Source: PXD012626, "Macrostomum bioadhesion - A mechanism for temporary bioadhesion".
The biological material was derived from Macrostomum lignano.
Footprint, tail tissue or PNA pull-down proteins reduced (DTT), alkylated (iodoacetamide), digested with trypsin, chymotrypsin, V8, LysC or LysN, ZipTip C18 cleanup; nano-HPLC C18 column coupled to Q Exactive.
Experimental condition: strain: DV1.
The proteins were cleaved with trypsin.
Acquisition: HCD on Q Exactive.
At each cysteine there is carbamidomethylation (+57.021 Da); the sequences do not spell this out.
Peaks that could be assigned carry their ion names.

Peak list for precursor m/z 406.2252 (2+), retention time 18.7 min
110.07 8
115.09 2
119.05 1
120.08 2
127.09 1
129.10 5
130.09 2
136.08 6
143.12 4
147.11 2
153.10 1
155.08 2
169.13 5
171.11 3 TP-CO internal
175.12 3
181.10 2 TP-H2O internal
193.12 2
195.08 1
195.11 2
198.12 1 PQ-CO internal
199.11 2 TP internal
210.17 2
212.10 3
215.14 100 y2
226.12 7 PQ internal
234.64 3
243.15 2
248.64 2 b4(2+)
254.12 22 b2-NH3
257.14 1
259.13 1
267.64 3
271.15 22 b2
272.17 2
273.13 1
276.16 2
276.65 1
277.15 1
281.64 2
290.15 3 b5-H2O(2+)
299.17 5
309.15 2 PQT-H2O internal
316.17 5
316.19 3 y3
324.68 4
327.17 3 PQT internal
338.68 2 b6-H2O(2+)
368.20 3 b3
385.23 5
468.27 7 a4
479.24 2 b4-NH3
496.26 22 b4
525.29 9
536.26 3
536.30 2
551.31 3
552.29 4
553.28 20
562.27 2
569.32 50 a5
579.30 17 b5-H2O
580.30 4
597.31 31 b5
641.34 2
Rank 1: NRPQTPV - leaning
Observed mass: 810.436 Da